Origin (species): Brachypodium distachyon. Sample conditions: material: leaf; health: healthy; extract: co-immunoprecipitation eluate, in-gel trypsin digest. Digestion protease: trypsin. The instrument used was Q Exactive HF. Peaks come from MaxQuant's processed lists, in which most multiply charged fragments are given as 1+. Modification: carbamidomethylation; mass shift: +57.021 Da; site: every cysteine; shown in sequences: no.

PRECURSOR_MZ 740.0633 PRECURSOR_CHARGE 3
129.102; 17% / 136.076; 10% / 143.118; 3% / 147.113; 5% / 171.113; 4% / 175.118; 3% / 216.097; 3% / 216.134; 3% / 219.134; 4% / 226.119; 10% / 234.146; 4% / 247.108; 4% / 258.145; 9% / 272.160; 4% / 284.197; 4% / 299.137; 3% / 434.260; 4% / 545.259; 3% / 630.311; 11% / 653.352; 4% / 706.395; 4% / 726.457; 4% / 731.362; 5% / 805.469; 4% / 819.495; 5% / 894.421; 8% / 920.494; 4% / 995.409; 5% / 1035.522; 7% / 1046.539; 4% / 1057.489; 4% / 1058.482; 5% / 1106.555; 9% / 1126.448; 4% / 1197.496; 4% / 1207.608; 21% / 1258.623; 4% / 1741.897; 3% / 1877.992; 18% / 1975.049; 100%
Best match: GSVPPNFTLKDQDGKTVSLSK
Reliability: probable
Modified residues: none
Formula: C97H160N26O33
Mass error: +1.8 ppm
Bonds covered: 7 of 20
Precursor neutral mass: 2217.168 Da
Order not fixed by the main ion series: G1-V3, P5-L9, K10-D13, G14-V17, S18-L19
Peaks accounted for: y18 at 1975.05; y17 at 1877.99; y1-18 at 129.10; b3-18 at 226.12; y8 at 819.50; y1 at 147.11; y2 at 234.15; y4 at 434.26; y12(2+) at 653.35; a3 at 216.13